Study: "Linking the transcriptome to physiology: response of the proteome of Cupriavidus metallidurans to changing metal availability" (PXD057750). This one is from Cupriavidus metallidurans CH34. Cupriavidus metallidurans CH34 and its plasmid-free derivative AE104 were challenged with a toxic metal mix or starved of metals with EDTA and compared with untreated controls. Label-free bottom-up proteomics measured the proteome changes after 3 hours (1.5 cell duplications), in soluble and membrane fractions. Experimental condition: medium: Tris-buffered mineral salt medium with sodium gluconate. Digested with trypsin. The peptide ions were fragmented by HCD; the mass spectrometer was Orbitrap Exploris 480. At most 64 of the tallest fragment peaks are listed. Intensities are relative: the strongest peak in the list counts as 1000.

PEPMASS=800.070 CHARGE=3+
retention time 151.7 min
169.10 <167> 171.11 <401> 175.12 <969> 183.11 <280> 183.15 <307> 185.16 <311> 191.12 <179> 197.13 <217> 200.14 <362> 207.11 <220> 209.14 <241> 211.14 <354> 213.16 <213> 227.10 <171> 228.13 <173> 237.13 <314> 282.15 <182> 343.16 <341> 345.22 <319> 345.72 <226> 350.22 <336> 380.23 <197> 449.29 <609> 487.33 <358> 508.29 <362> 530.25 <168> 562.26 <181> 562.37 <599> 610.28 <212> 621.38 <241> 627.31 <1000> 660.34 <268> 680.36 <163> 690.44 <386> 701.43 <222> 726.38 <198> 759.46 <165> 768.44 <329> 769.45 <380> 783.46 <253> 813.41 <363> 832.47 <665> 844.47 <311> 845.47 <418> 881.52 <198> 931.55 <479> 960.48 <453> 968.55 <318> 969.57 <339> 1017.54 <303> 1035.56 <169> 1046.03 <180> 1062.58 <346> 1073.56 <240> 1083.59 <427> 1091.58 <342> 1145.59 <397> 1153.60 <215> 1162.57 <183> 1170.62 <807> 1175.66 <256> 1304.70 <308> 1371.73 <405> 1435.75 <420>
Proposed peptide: N(+0.98)GWLTVQADPEIIFSVPPEER
Probability: 0.70
Neutral mass: 2397.188 Da
Ions assigned: 175.12 (y1) | 530.25 (y4) | 627.31 (y5) | 726.38 (y6) | 813.41 (y7) | 960.48 (y8) | 1073.56 (y9) | 610.28 (y5-NH3)